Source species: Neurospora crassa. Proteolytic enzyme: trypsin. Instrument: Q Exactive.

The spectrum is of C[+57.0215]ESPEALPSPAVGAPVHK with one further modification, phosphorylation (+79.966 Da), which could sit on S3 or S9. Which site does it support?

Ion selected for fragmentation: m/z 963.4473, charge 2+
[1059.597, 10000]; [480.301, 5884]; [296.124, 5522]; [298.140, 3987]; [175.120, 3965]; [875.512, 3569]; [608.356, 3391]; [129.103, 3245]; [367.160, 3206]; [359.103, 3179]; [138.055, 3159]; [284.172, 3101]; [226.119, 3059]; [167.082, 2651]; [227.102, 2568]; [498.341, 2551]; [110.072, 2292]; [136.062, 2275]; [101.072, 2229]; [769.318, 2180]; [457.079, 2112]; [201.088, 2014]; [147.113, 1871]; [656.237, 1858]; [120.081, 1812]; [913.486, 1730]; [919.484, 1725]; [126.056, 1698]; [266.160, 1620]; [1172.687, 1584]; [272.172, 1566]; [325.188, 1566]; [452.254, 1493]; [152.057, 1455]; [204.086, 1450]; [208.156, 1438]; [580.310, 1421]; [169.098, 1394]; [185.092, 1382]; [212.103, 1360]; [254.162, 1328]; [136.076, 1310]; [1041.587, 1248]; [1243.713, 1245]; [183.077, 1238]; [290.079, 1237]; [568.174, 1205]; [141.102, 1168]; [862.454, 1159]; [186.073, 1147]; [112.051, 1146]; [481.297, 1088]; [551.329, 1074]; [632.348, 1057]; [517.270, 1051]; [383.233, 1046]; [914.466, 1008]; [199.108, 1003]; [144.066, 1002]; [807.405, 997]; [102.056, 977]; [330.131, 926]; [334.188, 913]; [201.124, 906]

The residue carrying it is S3: C[+57.0215]ES[+79.9663]PEALPSPAVGAPVHK. Ion(s) b3+ at 457.079, y11+ at 1059.597 and y12+ at 1172.687: match for S3, no match for S9.

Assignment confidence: 99%
Explained peaks: 1059.597 y11+, 480.301 y4+, 298.140 internal PEA, 875.512 y9+, 608.356 y6+, 129.103 y1-H2O+, 359.103 b3-H3PO4+, 284.172 y2+, 226.119 internal GAP, 110.072 imm. H, 769.318 b7-H3PO4+, 457.079 b3+, 147.113 y1+, 656.237 b6-H3PO4+, 266.160 y2-H2O+, 1172.687 y12+, 325.188 internal PAVG, 452.254 internal PSPAV, 1041.587 y11-H2O+, 1243.713 y13+, 290.079 b2+, 551.329 y5+, 383.233 y3+, 914.466 precursor-H3PO4++, 102.056 imm. E, 334.188 internal PVH